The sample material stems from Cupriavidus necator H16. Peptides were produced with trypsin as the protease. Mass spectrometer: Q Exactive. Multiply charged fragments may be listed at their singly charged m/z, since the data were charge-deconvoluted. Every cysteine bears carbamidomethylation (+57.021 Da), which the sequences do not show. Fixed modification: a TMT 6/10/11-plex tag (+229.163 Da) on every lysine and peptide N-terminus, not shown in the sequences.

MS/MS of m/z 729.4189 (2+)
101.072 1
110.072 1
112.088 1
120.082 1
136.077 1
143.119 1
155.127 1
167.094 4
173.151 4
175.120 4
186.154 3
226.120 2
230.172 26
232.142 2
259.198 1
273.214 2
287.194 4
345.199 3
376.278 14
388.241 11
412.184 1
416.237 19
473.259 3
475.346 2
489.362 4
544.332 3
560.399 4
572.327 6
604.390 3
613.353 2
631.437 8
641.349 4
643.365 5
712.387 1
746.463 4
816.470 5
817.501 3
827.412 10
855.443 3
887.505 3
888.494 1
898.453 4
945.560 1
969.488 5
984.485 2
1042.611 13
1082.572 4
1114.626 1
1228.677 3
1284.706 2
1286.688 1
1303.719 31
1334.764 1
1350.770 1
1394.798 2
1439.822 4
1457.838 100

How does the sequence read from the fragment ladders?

With m/z 729.4189 and charge 2+, the precursor has a neutral mass of 1456.823 Da.

y series, C-terminal residue first, counted from water plus a proton (19.018):
y1 376.278: +357.260 = K(+229.16)
y2 489.362: +113.084 = L/I
y3 560.399: +71.037 = A
y4 631.437: +71.038 = A
y5 746.463: +115.026 = D
y6 817.501: +71.038 = A
y7 945.560: +128.059 = Q
y8 1042.611: +97.051 = P
Last y ion to MH+: 415.22 = a gap that could be A + D, or E + G, after taking off the terminal +229.16

The b series goes from the N-terminus, and its starting value is a proton (1.007):
b1 287.194: +286.187 = G with the terminal +229.16
b2 416.237: +129.043 = E
b4 641.349: +225.112 = a gap that could be P + Q
b5 712.387: +71.038 = A
b6 827.412: +115.025 = D
b7 898.453: +71.041 = A
b8 969.488: +71.035 = A
b9 1082.572: +113.084 = L/I
Delta (MH+ - H2O - last b): 357.25 = K(+229.16)

We match the spectrum to GEPQADAALK, calculated mass 1456.829 Da. The steps do not tell L from I, so the letters chosen there are not shown by the ladders.

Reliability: 0.99
Peaks accounted for: y1 +K 376.278; y2 +L 489.362; y3 +A 560.399; y4 +A 631.437; y5 +D 746.463; y6 +A 817.501; y7 +Q 945.560; y8 +P 1042.611; b1 +G 287.194; b2 +E 416.237; b4 +PQ 641.349; b5 +A 712.387; b6 +D 827.412; b7 +A 898.453; b8 +A 969.488; b9 +L 1082.572; a1 259.198; a2 388.241; a4 613.353; prec 1457.838; PQAD internal 412.184; Imm-Q 101.072; tag ion 230.172